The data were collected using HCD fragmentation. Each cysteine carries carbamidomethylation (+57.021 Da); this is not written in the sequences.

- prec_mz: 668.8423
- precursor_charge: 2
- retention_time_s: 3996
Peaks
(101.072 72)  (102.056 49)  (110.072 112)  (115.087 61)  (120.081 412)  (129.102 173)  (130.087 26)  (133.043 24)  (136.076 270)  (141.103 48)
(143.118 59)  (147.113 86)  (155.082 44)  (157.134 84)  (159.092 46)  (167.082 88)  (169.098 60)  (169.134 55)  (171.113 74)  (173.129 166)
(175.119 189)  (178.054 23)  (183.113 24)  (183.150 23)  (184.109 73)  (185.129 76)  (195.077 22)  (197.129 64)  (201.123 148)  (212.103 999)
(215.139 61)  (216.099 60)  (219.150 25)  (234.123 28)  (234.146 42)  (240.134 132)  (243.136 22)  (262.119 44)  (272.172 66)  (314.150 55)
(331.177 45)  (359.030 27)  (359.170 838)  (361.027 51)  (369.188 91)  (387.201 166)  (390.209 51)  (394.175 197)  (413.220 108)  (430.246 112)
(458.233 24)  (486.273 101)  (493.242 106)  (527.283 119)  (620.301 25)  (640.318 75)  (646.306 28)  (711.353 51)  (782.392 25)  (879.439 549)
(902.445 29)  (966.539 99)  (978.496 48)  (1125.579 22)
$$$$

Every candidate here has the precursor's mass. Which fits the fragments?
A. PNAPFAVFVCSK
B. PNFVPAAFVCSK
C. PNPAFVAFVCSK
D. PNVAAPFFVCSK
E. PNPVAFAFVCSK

PNFVPAAFVCSK, listed as B.

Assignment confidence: 99%
Matched peaks: 212.103 is b2, 359.170 is b3, 879.439 is y8, 120.081 is immonium F, 394.175 is y3, 129.102 is y1-H2O, 387.201 is int(PAAF), 240.134 is int(PAA), 430.246 is a4, 493.242 is y4, 486.273 is int(PAAFV), 147.113 is y1, 640.318 is y5, 184.109 is a2, 197.129 is int(VP), 169.098 is int(PA), 169.134 is int(VP-CO), 711.353 is y6, 141.103 is int(PA-CO), 978.496 is y9, 331.177 is a3, 262.119 is int(NF), 234.146 is y2, 234.123 is int(NF-CO), 646.306 is int(PAAFVC), 130.087 is y1-NH3, 620.301 is y11++, 782.392 is y7, 133.043 is immonium C(cam), 458.233 is b4, 1125.579 is y10, 195.077 is b2-NH3